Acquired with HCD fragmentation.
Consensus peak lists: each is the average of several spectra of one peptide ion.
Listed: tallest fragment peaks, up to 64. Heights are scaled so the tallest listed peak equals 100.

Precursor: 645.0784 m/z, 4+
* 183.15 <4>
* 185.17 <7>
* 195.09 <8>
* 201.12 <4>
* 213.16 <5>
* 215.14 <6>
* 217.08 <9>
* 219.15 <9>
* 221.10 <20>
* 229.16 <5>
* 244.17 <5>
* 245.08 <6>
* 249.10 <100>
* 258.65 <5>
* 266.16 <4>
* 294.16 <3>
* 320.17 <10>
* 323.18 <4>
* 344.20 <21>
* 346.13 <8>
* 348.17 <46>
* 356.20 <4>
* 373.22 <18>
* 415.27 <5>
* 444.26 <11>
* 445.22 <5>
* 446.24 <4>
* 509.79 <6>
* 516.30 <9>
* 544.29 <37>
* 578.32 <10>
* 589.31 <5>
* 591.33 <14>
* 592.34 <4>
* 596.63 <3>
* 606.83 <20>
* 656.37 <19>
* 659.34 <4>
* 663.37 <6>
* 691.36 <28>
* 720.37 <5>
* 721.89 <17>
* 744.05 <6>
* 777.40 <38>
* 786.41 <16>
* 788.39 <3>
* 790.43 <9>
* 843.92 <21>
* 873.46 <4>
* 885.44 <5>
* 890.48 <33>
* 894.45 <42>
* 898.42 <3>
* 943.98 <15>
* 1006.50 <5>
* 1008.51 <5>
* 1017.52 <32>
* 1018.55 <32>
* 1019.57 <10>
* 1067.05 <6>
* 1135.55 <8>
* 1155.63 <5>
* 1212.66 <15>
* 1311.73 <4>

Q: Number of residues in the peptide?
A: The peptide is 23 residues long.

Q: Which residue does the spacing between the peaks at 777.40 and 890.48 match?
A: For a gap of 113.08, the match is leucine or isoleucine (L/I), with residue mass 113.08.

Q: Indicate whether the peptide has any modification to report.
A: Yes. Modification list: cyclisation to pyroglutamate on Q1.

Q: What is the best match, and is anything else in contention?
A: Q(-17.03)HVPVFVTDEMVGHKLGEFAPTR (high)

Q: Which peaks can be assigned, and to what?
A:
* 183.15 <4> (?)
* 185.17 <7> (?)
* 195.09 <8> (internal GH)
* 201.12 <4> (internal VT)
* 213.16 <5> (?)
* 215.14 <6> (?)
* 217.08 <9> (internal TD)
* 219.15 <9> (?)
* 221.10 <20> (a2)
* 229.16 <5> (?)
* 244.17 <5> (?)
* 245.08 <6> (internal DE)
* 249.10 <100> (b2)
* 258.65 <5> (?)
* 266.16 <4> (internal HK)
* 294.16 <3> (internal VGH)
* 320.17 <10> (a3)
* 323.18 <4> (internal GHK)
* 344.20 <21> (internal PVF)
* 346.13 <8> (internal TDE)
* 348.17 <46> (b3)
* 356.20 <4> (y3-17)
* 373.22 <18> (y3)
* 415.27 <5> (?)
* 444.26 <11> (y4)
* 445.22 <5> (internal EFAP)
* 446.24 <4> (b8(2+))
* 509.79 <6> (y9(2+))
* 516.30 <9> (a5)
* 544.29 <37> (b5)
* 578.32 <10> (y10(2+))
* 589.31 <5> (?)
* 591.33 <14> (y5)
* 592.34 <4> (y5 M+1)
* 596.63 <3> (y16(3+))
* 606.83 <20> (y11(2+))
* 656.37 <19> (y12(2+))
* 659.34 <4> (internal PVFVTD)
* 663.37 <6> (a6)
* 691.36 <28> (b6)
* 720.37 <5> (y6)
* 721.89 <17> (y13(2+))
* 744.05 <6> (y20(3+))
* 777.40 <38> (y7)
* 786.41 <16> (y14(2+))
* 788.39 <3> (?)
* 790.43 <9> (b7)
* 843.92 <21> (y15(2+))
* 873.46 <4> (b8-18)
* 885.44 <5> (y16-18(2+))
* 890.48 <33> (y8)
* 894.45 <42> (y16(2+))
* 898.42 <3> (?)
* 943.98 <15> (y17(2+))
* 1006.50 <5> (b9)
* 1008.51 <5> (y18-18(2+))
* 1017.52 <32> (y18(2+))
* 1018.55 <32> (?)
* 1019.57 <10> (?)
* 1067.05 <6> (y19(2+))
* 1135.55 <8> (b10)
* 1155.63 <5> (y10)
* 1212.66 <15> (y11)
* 1311.73 <4> (y12)

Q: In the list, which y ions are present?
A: y3, y4, y5, y6, y7, y8, y9, y10, y11, y12, y13, y14, y15, y16, y17, y18, y19 and y20.

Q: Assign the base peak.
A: You are looking at b2 at m/z 249.10, which corresponds to the first 2 residues (QH), charge 1+.

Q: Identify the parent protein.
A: Small ribosomal subunit protein uS19 (rpsS, P0A7U3), residues 56 to 78.

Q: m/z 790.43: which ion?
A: At m/z 790.43: b7, corresponding to the first 7 residues (QHVPVFV), charge 1+.